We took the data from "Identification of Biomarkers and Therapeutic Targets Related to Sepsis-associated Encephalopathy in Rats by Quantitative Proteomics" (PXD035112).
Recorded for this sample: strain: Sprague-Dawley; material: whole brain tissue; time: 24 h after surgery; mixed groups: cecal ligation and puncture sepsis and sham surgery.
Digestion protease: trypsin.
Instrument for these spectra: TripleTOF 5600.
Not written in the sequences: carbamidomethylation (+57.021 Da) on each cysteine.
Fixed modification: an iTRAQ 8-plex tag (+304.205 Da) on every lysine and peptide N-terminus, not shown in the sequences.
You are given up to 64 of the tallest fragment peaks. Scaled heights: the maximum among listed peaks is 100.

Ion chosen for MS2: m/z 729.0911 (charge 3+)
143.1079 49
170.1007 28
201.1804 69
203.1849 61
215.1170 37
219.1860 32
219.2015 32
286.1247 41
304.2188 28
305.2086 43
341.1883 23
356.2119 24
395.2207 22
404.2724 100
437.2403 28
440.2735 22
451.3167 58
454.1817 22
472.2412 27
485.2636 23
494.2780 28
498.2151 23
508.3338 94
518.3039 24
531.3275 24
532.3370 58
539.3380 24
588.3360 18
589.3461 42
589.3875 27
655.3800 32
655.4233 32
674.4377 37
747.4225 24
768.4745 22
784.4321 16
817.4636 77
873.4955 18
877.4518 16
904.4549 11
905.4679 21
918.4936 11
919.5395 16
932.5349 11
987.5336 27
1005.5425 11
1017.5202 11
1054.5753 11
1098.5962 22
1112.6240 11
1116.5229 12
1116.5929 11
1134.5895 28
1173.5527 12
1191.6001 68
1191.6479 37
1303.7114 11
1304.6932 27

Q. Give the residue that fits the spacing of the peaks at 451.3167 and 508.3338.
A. They sit 57.0171 apart, and that matches glycine (G) (residue mass 57.0215).

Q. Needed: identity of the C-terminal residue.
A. That is lysine (K).

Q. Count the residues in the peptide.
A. 15 residues long.

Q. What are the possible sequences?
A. VQGLDTSEGLLLFGK
Estimated confidence: firm

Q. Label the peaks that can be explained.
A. tag ion = 305.2086; b1 = 404.2724; y1 = 451.3167; y2 = 508.3338; b2 = 532.3370; b3 = 589.3461; y4 = 768.4745; b5 = 817.4636; b7-H2O = 987.5336; b7 = 1005.5425; b8-H2O = 1116.5929; b8 = 1134.5895; b9 = 1191.6001; b10 = 1304.6932

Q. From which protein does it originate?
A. WD repeat and FYVE domain-containing protein 3 (Wdfy3, A0A8I6A7K7), residues 2546 to 2560 (not unique: other genes encoding it, 1).

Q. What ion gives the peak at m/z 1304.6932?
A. The ion observed at m/z 1304.6932 is b10. It represents the first 10 residues (VQGLDTSEGL), charge 1+.

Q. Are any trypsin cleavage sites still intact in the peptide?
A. Count: 0.